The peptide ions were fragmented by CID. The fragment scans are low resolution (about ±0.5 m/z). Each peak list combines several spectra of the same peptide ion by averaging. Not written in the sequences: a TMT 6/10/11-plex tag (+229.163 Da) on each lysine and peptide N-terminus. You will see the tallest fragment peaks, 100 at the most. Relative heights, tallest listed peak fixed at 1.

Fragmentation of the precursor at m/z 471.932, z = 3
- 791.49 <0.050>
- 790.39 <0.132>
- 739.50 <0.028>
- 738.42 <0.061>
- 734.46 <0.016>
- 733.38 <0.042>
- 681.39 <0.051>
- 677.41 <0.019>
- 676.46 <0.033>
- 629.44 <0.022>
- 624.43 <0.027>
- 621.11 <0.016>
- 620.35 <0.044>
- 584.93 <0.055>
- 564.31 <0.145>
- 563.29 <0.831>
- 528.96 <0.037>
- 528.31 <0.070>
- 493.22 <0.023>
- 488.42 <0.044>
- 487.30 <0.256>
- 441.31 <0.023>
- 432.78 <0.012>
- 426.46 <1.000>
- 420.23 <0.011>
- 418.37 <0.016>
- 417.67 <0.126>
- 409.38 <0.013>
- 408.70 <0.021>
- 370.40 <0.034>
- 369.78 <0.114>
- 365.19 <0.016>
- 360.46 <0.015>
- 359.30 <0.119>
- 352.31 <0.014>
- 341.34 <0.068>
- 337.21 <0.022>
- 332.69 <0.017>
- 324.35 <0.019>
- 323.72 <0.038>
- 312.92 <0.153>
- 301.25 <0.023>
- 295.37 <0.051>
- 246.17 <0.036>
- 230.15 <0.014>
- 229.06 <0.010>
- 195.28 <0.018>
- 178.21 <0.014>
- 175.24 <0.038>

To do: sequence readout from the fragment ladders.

Neutral precursor mass: 1412.774 Da, from m/z 471.932 at charge 3+.

y ladder, starting at 19.018 for water plus a proton, read from the C-terminus:
y1 175.24: +156.22 = R
y2 246.17: +70.93 = A
y3 359.30: +113.13 = L/I
y4 487.30: +128.00 = Q
y5 624.43: +137.13 = H
y6 681.39: +56.96 = G
y7 738.42: +57.03 = G
The last y ion falls 675.36 short of MH+, which corresponds to a gap (residues unknown)

b-ion ladder, read starting at the N-terminus, from a single proton (1.007):
b1 301.25: +300.24 = A with the terminal +229.16
b3 563.29: +262.04 = possibly D + F, or D + M(+15.99), or M + M, or V + Y (order not shown)
b4 676.46: +113.17 = L/I
b5 733.38: +56.92 = G
b6 790.39: +57.01 = G

That gives A[gap 262.04]LGGHQLAR; these steps do not settle the rest. Mass does not tell L from I, so L stands for either.

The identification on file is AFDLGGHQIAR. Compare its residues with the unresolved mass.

- FD: calculated 262.095, observed 262.04
The whole peptide comes to 1412.773 Da, against 1412.774 measured.

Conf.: 0.99
Ions assigned: 175.24 y1+, 246.17 y2+, 301.25 b1+, 312.92 y5++, 359.30 y3+, 360.46 y3+ isotope, 369.78 y7++, 417.67 y8-NH3++ or y8-H2O++, 426.46 y8++, 487.30 y4+, 488.42 y4+ isotope, 528.31 b8++, 563.29 b3+, 564.31 b3+ isotope, 584.93 b9++, 620.35 b10++, 624.43 y5+, 676.46 b4+, 677.41 b4+ isotope, 681.39 y6+, 733.38 b5+, 734.46 b5+ isotope, 738.42 y7+, 739.50 y7+ isotope, 790.39 b6+, 791.49 b6+ isotope